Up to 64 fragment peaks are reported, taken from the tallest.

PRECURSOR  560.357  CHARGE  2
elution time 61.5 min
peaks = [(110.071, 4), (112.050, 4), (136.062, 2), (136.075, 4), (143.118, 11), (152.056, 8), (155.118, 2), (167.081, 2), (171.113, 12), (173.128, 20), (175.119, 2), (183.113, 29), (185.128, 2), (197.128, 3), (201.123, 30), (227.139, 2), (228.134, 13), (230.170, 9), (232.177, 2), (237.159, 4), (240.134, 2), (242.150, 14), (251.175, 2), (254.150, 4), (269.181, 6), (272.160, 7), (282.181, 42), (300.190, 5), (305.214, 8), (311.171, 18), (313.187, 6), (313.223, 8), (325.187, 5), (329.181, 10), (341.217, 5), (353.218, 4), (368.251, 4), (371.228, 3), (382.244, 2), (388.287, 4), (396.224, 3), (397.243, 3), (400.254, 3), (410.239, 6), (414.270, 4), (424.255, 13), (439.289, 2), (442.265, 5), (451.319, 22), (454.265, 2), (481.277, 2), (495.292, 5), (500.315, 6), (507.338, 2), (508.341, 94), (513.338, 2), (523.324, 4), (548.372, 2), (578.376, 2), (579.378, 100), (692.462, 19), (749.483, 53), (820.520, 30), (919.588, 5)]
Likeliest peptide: VTVAGLAGK[TMTpro]
Confidence: high, 99%
PTMs: a TMTpro tag on K9
Molecular formula: C44[13C]7H91N11[15N]2O14
Share of listed intensity explained: 78%
Bonds covered: 7 of 8
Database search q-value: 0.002
Source protein: Parkinson disease protein 7 homolog (Park7, O88767)
Organism: Rattus norvegicus
Peak assignments:
m/z 143.118: internal-VA-CO
m/z 171.113: internal-VA
m/z 173.128: a2
m/z 183.113: b2-H2O
m/z 185.128: internal-LA
m/z 201.123: b2
m/z 228.134: internal-VAG
m/z 242.150: internal-AGL
m/z 254.150: internal-TVA-H2O
m/z 272.160: internal-TVA
m/z 282.181: b3-H2O
m/z 300.190: b3
m/z 305.214: intact tag
m/z 313.187: internal-AGLA
m/z 329.181: internal-TVAG
m/z 341.217: internal-VAGL
m/z 353.218: b4-H2O
m/z 371.228: b4
m/z 410.239: b5-H2O
m/z 451.319: y1
m/z 508.341: y2
m/z 523.324: b6-H2O
m/z 579.378: y3
m/z 692.462: y4
m/z 749.483: y5
m/z 820.520: y6
m/z 919.588: y7

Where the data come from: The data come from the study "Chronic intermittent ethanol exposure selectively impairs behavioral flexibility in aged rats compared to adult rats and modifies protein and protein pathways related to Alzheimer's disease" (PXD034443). The specimen is from Rattus norvegicus. The sample: material: hippocampus; time: young adult (8 weeks old at start); extract: phosphopeptide enrichment; tmt mix: ethanol gavage and water gavage rats; fraction: 10. The peptides result from digestion with trypsin. Data acquired on Q Exactive HF.